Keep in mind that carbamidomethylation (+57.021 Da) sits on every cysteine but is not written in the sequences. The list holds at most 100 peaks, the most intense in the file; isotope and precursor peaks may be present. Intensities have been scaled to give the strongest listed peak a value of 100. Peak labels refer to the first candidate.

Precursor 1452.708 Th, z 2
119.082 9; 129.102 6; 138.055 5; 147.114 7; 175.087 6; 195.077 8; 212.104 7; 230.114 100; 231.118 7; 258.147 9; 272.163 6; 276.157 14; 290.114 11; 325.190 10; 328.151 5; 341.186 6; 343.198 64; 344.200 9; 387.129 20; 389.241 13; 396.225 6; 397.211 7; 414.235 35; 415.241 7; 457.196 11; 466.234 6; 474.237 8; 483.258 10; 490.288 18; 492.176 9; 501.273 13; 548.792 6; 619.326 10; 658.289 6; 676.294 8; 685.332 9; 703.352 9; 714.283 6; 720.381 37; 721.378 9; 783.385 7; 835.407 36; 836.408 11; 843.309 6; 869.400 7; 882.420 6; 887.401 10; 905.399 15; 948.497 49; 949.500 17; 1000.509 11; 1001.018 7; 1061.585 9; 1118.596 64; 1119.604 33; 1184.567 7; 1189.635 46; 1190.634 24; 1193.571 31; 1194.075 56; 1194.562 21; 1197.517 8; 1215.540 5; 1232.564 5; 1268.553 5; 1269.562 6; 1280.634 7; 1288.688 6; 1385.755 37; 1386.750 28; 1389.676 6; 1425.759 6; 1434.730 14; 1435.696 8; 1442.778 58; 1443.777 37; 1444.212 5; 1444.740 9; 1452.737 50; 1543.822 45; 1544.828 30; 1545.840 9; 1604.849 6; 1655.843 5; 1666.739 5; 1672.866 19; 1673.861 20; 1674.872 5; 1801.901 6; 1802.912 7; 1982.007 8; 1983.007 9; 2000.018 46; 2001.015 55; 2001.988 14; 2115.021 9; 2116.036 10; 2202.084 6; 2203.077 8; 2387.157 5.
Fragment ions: 147.114: y1, 276.157: y2, 389.241: y3, 490.288: y4, 619.326: y5, 720.381: y6, 835.407: y7, 948.497: y8, 1061.585: y9, 1118.596: y10, 1189.635: y11, 1288.688: y12, 1385.755: y13, 1442.778: y14, 1543.822: y15, 1672.866: y16, 1801.901: y17, 2000.018: y19, 1000.509: y19(2+), 2115.021: y20, 2202.084: y21, 230.114: b2, 343.198: b3, 414.235: b4, 501.273: b5, 703.352: b6, 905.399: b8, 1232.564: b11, 129.102: y1-H2O, 258.147: y2-H2O, 1425.759: y14-NH3, 1655.843: y16-NH3, 1982.007: y19-H2O, 1193.571: y22-H2O(2+), 1194.075: y22-NH3(2+), 212.104: b2-H2O, 325.190: b3-H2O, 396.225: b4-H2O, 397.211: b4-NH3, 483.258: b5-H2O, 685.332: b6-H2O, 887.401: b8-H2O, 1444.212: precursor-NH3(2+), 272.163: int(LAS), 290.114: int(SW[+15.9949]), 328.151: int(PTE), 457.196: int(PTEE), 474.237: int(LASW[+15.9949]), 492.176: int(SW[+15.9949]SD), 231.118: b2 13C, 344.200: b3 13C, 415.241: b4 13C, 721.378: y6 13C, 836.408: y7 13C, 949.500: y8 13C, 1001.018: y19(2+) 13C, 1119.604: y10 13C, 1190.634: y11 13C, 1386.750: y13 13C, 1443.777: y14 13C, 1544.828: y15 13C, 1545.840: y15 13C2, 1673.861: y16 13C, 1674.872: y16 13C2, 1802.912: y17 13C, 1983.007: y19-H2O 13C, 2001.015: y19 13C, 2116.036: y20 13C, 2203.077: y21 13C
Leading candidate: TQLASW[+15.9949]SDPTEETGPVAGILDTETLEK
P(correct): 90%
Chemical formula: C125H198N30O49
Share of listed intensity explained: 82%
Bonds covered: 24 of 26
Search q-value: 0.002
Protein: Plectin (PLEC, Q15149)
Location: 4402-4428
Species: Homo sapiens
Neutral mass: 2903.401 Da

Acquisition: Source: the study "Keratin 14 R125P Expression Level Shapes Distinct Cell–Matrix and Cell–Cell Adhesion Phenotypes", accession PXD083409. The sample analysed here came from Homo sapiens. Sample details: material: integrin adhesion complexes from keratinocytes; time: 72 h culture; extract: DTBP-crosslinked integrin adhesion complex isolation, in-gel trypsin digestion. Peptides were generated by digestion with trypsin. Spectra were acquired on Q Exactive HF.